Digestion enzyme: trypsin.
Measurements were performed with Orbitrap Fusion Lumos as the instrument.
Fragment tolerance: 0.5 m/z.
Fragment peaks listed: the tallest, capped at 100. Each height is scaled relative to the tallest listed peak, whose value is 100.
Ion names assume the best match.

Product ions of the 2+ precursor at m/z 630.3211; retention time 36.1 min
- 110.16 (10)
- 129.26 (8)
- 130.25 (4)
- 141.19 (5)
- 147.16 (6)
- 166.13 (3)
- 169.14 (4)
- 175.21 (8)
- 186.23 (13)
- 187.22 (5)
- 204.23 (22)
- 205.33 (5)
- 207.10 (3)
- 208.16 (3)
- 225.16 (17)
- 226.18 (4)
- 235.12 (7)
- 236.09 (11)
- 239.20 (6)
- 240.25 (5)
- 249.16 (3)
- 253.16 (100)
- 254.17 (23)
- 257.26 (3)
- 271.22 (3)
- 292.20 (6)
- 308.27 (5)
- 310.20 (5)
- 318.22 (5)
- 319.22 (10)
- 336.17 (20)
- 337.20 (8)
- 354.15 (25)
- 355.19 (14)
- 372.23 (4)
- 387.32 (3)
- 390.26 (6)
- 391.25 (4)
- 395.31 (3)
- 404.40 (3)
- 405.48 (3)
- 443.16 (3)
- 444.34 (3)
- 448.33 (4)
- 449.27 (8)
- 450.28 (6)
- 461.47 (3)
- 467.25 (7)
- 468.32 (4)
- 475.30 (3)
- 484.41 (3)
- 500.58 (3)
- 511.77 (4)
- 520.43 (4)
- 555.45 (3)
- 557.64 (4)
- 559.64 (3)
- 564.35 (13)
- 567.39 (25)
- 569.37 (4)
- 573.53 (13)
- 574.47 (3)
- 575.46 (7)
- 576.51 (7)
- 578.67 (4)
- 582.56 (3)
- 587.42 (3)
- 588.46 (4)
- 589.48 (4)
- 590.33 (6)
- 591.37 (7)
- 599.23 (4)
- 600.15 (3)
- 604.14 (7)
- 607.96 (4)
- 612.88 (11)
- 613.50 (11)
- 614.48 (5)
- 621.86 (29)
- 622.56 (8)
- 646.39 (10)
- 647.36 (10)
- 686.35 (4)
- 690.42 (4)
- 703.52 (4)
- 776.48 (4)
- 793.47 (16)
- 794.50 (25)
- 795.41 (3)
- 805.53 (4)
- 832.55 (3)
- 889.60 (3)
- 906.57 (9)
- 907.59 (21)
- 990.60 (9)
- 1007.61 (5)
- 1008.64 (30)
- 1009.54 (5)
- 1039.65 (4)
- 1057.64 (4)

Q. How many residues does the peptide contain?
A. It contains 11 residues.

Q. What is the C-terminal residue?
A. K, that is, lysine.

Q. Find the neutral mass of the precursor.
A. 1258.628 Da, the result of (m/z minus 1.00728) times 2.

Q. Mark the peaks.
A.
| m/z | ion |
|---|---|
| 147.16 | y(1) +K |
| 204.23 | y(2) +G |
| 319.22 | y(3) +D |
| 390.26 | y(4) +A |
| 575.46 | y(5) +K[+57.0215] |
| 646.39 | y(6) +A |
| 793.47 | y(7) +F |
| 906.57 | y(8) +L |
| 1007.61 | y(9) +T |
| 253.16 | b(2) +DH |
| 354.15 | b(3) +T |
| 467.25 | b(4) +L |
| 186.23 | y(2)-H2O |
| 372.23 | y(4)-H2O |
| 776.48 | y(7)-NH3 |
| 990.60 | y(9)-NH3 |
| 235.12 | b(2)-H2O |
| 236.09 | b(2)-NH3 |
| 336.17 | b(3)-H2O |
| 449.27 | b(4)-H2O |
| 225.16 | a(2) |
| 110.16 | immonium H |

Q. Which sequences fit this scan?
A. DHTLFAK[+57.0215]ADGK
Confidence: highly likely

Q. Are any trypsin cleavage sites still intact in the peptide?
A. None present.

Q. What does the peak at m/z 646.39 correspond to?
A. The signal at m/z 646.39 corresponds to y(6), namely the last 6 residues (AKADGK), charge 1+.

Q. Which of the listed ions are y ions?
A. y1, y2, y3, y4, y5, y6, y7, y8 and y9.